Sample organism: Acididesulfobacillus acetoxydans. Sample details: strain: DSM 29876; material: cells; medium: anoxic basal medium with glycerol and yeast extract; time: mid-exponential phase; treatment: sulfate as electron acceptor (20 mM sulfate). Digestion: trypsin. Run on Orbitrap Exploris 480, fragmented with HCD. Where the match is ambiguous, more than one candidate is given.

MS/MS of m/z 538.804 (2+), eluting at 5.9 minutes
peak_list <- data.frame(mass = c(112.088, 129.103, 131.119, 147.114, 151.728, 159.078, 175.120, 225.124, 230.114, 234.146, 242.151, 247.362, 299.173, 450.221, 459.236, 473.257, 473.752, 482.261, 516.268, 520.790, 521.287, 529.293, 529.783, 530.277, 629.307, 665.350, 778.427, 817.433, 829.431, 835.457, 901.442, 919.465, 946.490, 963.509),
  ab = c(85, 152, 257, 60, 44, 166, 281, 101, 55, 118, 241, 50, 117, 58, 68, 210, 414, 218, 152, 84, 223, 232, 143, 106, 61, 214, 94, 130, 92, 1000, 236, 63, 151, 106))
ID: IQGISKSESK (confidence 99%)
Molecular formula: C45H81N13O17 | Calculated monoisotopic mass: 1075.5873 Da | Bond coverage: 7 of 9 | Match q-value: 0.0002 | Protein: ATPase (DEACI_0203, A0A8S0XUM4) | Species: Acididesulfobacillus acetoxydans | Measured neutral mass: 1075.593 Da | Stretches of unproven order: S5-K6, S7-E8
Matched peaks: 129.103 = y1-H2O; 147.114 = y1; 225.124 = b2-NH3; 234.146 = y2; 242.151 = b2; 299.173 = b3; 450.221 = y4; 473.257 = y9-H2O++; 473.752 = y9-NH3++; 482.261 = y9++; 665.350 = y6; 778.427 = y7; 835.457 = y8; 946.490 = y9-NH3; 963.509 = y9